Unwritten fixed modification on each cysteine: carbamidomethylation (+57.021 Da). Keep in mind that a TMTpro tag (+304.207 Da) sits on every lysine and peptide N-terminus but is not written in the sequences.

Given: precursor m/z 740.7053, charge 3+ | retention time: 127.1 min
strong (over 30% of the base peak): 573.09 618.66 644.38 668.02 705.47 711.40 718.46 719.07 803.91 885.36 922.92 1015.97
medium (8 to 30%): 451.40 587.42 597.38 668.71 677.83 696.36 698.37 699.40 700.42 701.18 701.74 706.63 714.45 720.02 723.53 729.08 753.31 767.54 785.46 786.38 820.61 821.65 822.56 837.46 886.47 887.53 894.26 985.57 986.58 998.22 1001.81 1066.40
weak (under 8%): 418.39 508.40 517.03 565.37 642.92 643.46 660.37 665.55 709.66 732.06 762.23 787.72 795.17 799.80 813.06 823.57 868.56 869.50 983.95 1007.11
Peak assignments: 418.39: b1, 597.38: y5, 618.66: b8^2+ or b3, 668.02: b9^2+, 698.37: y6, 705.47: b4, 718.46: b10^2+, 762.23: b11^2+, 785.46: y7, 885.36: b13-18^2+, 894.26: b13^2+, 922.92: b14^2+, 985.57: y9, 1015.97: b15^2+, 1066.40: b16^2+
Ranked matches:
- LVTSPCCIVTSTYGWTA - 0.90
PTMs: only the fixed ones | Bond coverage: 11 of 16 | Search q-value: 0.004 | From protein: Heat shock protein HSP 90-alpha (Hsp90aa1, P07901) | Organism: Mus musculus | Precursor neutral mass: 2219.094 Da

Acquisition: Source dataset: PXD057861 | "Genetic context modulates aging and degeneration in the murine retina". Organism: Mus musculus. Enzyme: trypsin. Instrument: Orbitrap Eclipse; fragmentation: CID. Expect fragment mass errors of up to 0.5 m/z.